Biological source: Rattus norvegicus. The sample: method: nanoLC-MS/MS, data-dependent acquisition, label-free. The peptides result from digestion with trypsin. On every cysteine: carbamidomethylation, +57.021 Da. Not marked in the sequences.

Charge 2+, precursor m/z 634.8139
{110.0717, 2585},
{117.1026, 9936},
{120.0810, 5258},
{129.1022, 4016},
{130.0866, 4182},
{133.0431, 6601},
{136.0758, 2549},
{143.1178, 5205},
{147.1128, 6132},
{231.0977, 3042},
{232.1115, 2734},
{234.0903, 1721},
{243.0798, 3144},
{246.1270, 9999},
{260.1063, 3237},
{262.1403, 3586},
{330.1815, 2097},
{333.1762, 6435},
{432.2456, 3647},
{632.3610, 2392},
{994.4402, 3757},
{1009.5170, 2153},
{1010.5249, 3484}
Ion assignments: 147.1128 is y_1 +K; 262.1403 is y_2 +D; 333.1762 is y_3 +A; 432.2456 is y_4 +V; 632.3610 is y_6 +SL; 1009.5170 is y_9 +TEF; 260.1063 is b_2 +VC; 129.1022 is y_1-H2O; 130.0866 is y_1-NH3; 232.1115 is a_2; 231.0977 is internal-TE; 120.0810 is imm(F); 133.0431 is imm(C(cam))
Peptide call: VCTEFSLVADK, probability 0.99
Explained intensity: 55%; Backbone bonds with an ion: 6 of 10; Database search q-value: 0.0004; Protein match: Alpha-2u globulin (Obp3, Q63213); Residues: 82-92; Species: Rattus norvegicus; Peptide ends: one end was not made by the enzyme; Residues whose order the peaks leave open: V1-C2, T3-F5, S6-L7